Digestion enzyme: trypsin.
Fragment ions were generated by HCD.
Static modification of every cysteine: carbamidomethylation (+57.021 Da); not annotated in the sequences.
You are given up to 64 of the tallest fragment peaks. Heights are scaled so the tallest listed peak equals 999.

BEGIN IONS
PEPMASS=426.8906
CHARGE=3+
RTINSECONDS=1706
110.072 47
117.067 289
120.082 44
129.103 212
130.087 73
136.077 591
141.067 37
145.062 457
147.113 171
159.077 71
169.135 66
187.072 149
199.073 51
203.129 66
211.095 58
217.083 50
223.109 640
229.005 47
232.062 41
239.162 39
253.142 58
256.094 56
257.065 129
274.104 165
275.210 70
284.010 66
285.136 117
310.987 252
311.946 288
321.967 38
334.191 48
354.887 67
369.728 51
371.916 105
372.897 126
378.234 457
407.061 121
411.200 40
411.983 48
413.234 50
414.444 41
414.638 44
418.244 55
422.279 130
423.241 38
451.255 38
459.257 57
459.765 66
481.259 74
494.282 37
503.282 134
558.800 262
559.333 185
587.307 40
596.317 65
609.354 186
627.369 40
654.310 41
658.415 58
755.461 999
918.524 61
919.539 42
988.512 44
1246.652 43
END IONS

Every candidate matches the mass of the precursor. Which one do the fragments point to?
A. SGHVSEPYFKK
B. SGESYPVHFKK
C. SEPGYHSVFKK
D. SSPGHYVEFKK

The peptide is SGESYPVHFKK (B). Matched ions (b and y): 5 for A, 12 for B, 5 for C and 4 for D.

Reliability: high, 99%
Peaks accounted for: 755.461 y(6), 136.077 immonium Y, 378.234 y(6)^2, 145.062 b(2), 117.067 a(2), 558.800 y(9)-H2O^2, 129.103 y(1)-H2O, 609.354 int(PVHFK), 559.333 y(4), 147.113 y(1), 274.104 b(3), 187.072 int(GE), 503.282 y(8)^2, 422.279 y(3), 285.136 int(HF), 481.259 int(PVHF), 130.087 y(1)-NH3, 159.077 int(GE-CO), 275.210 y(2), 203.129 y(3)-NH3^2, 459.765 y(7)^2, 596.317 y(10)^2, 918.524 y(7), 256.094 b(3)-H2O, 199.073 int(ES-H2O), 413.234 int(HFK), 217.083 int(ES), 334.191 int(PVH), 110.072 immonium H, 120.082 immonium F, 587.307 y(10)-H2O^2, 451.255 y(7)-NH3^2, 494.282 y(8)-H2O^2